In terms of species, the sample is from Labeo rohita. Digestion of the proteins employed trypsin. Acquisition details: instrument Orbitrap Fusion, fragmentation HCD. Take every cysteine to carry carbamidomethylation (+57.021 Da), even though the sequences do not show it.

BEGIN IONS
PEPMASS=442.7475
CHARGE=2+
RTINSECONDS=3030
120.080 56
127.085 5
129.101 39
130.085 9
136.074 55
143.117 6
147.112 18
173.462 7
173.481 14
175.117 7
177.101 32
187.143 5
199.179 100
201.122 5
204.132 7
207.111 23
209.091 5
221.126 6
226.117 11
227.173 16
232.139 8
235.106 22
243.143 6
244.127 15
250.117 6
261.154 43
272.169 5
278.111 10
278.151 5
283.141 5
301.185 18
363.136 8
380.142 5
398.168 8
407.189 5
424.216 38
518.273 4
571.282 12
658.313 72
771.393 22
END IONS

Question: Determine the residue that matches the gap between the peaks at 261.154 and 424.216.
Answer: Observed 163.062, residue mass 163.063, matched to tyrosine (Y).

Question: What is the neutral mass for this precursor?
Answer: Take the m/z, subtract 1.00728, multiply what remains by 2, and you get 883.480 Da.

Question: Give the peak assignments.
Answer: y1 147.112, y2 261.154, y3 424.216, y4 571.282, y5 658.313, y6 771.393, b2 227.173, y1-H2O 129.101, y1-NH3 130.085, y2-H2O 243.143, y2-NH3 244.127, y3-NH3 407.189, a2 199.179, int IS 201.122, int SF-CO 207.111, int SF 235.106, int YN-CO 250.117, int YN 278.111, int SFY 398.168, imm(F) 120.080, imm(Y) 136.074

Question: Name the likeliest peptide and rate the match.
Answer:
#1 IISFYNK: firm, 99%

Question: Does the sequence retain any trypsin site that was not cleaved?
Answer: Missed sites: 0.

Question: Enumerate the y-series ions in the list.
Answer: y1, y2, y3, y4, y5 and y6.

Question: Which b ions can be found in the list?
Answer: b2.